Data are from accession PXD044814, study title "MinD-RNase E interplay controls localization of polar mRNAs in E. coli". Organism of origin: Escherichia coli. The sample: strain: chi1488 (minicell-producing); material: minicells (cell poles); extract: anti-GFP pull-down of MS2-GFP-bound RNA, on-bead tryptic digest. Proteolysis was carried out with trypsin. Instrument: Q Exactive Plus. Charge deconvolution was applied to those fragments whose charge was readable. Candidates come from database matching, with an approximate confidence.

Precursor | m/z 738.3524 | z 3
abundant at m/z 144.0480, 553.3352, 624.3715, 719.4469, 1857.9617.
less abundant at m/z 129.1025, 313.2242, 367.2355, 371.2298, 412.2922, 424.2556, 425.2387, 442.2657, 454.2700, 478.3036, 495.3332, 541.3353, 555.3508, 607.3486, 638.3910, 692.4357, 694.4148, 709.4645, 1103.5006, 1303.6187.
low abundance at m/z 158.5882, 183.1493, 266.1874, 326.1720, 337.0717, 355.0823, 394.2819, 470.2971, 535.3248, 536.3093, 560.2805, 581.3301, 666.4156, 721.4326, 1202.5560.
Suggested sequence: DLPKPNKSDDESQANDAVNR, 0.60
Measured neutral mass: 2212.035 Da
Marked peaks: 326.1720 is b3 | 454.2700 is b4 | 1103.5006 is y10